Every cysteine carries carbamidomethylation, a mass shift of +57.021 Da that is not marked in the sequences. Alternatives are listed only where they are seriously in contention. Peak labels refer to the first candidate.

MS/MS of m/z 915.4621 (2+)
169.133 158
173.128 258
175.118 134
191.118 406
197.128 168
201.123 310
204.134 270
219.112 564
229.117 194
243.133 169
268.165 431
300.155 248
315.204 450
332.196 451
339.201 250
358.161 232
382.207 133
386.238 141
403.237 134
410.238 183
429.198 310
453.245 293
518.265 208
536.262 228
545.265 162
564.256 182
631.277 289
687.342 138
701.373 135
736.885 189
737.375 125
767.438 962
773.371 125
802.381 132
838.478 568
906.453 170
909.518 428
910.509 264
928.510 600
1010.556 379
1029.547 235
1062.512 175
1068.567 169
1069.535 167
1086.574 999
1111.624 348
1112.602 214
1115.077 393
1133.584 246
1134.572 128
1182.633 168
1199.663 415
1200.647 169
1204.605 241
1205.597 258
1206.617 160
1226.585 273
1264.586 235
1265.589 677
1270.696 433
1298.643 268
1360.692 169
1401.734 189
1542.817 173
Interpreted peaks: y(1) +R (175.118); y(8) (928.510); y(9) +T (1029.547); y(10) +G (1086.574); y(11) +L (1199.663); y(12) +A (1270.696); y(13) +M (1401.734); y(13)²⁺ (701.373); y(14)²⁺ +A (736.885); b(2) +DL (229.117); b(3) +E (358.161); b(4) +A (429.198); b(6) +MA (631.277); y(8)-H2O (910.509); y(10)-H2O (1068.567); y(10)-NH3 (1069.535); y(11)-NH3 (1182.633); a(2) (201.123); parent-H2O²⁺ (906.453); internal TPT (300.155)
Proposed peptides:
* DLEAMALGTPTEAIEIR 99%
Modified residues: none
Formula: C78H132N20O28S
Bond coverage: 9 of 16
Stretches of unproven order: D1-L2, P10-I16

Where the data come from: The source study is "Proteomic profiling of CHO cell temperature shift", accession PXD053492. The sample comes from Cricetulus griseus. Experimental condition: strain: CHO-K1 (monoclonal antibody producing); material: cells; medium: SFM-II; treatment: 37 °C (no shift). For digestion, trypsin was used. Data were collected with HCD fragmentation on Orbitrap Eclipse.